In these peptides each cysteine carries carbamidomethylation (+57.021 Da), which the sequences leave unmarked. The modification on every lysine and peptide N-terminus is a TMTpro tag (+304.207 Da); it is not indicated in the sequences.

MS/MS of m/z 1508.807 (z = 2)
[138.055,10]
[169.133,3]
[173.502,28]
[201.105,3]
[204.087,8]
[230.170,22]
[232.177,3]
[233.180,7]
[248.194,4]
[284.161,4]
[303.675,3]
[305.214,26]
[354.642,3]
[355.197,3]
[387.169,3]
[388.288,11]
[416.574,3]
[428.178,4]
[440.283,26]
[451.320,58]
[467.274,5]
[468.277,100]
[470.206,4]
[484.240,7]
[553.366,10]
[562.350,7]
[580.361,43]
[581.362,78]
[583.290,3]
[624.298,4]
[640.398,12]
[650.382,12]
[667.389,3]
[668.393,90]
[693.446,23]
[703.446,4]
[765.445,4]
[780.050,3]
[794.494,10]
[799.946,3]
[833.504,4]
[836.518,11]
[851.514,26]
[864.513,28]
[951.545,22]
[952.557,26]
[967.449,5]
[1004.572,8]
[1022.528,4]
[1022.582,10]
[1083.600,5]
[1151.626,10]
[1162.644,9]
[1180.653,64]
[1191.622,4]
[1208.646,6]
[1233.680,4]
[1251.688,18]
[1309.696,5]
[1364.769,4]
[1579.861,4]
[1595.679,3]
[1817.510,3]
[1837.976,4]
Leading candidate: YLSPVSAEGTQGGTIAPMTGTIEK, 99%
Modified residues: only the fixed ones
Intensity explained: 82%
Bonds covered: 21 of 23
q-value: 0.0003
Precursor neutral mass: 3015.599 Da
Residues the ladder does not order: G12-T14
Ions assigned:
468.277	b1
668.393	b3
581.362	b2
1180.653	y8
451.320	y1
580.361	y2
864.513	b5
440.283	a1
305.214	tag ion
851.514	y5
952.557	y6
693.446	y3
951.545	b6
1251.688	y9
650.382	b3-H2O
640.398	a3
836.518	a5
1022.582	b7
1151.626	b8
794.494	y4
553.366	a2
1162.644	y8-H2O
1004.572	b7-H2O
562.350	y2-H2O
484.240	internal-PVSAE
1208.646	b9
1309.696	b10
1083.600	y7
1233.680	y9-H2O
1579.861	y13
284.161	internal-SPV
1364.769	y10
765.445	b4
833.504	y5-H2O
387.169	internal-PMTG
355.197	internal-PVSA

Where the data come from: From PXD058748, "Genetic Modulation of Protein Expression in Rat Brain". Organism of origin: Rattus norvegicus. The sample was digested using trypsin. Instrument and fragmentation method: Orbitrap Fusion, HCD.